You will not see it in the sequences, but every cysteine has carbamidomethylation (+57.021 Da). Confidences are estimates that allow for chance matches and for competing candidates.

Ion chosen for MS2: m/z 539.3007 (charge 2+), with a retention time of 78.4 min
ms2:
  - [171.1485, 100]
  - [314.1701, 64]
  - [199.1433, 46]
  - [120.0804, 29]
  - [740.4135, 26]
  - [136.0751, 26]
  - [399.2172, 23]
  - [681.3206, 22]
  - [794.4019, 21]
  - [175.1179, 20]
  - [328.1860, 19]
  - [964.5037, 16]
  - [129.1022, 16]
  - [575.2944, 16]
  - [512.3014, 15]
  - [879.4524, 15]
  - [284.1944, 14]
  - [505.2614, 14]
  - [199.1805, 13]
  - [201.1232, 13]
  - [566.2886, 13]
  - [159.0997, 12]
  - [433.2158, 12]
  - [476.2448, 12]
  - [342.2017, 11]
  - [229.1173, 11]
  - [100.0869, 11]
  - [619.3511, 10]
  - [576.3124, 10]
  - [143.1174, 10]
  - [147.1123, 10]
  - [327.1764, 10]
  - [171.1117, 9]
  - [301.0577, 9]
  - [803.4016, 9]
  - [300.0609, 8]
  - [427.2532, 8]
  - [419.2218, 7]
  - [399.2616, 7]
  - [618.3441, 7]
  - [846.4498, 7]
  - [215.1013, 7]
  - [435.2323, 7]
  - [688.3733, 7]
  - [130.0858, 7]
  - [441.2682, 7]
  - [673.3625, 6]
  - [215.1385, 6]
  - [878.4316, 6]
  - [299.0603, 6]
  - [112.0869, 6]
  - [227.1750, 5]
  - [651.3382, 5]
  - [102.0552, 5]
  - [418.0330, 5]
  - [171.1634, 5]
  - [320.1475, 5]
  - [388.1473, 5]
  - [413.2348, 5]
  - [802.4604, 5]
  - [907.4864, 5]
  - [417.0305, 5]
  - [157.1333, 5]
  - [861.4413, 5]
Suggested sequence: LGLIDFGQSK
Posterior probability: 99%
Modified residues: none
Formula: C49H80N12O15
Theoretical neutral mass: 1076.5866 Da
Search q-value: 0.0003
Order taken from the database: G7-S9
Peaks accounted for: imm(F) 120.0804, y1-18 129.1022, y1-17 130.0858, a2 143.1174, y1 147.1123, b2 171.1117, b3 284.1944, internal LID 342.2017, y4 419.2218, b5 512.3014, y5 566.2886, y6 681.3206, y7 794.4019, y8 907.4864, y9 964.5037

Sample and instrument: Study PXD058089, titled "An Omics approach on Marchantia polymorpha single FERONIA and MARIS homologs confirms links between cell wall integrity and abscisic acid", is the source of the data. The sample was prepared from Marchantia polymorpha. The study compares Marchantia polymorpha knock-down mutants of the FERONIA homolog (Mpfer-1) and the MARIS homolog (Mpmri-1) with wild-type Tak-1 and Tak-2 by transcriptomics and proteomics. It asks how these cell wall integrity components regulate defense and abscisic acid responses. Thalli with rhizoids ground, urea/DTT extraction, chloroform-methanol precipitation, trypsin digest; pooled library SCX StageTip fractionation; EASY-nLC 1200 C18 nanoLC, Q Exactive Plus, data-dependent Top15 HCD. Conditions of this sample: run type: fraction series; material: thallus with rhizoids; pooled conditions: Tak-1, Tak-2, Mpfer-1, Mpmri-1; extract: strong cation exchange fractionation; fraction: SCX fraction 6. The proteins had been digested by trypsin. Acquisition: HCD on Q Exactive Plus.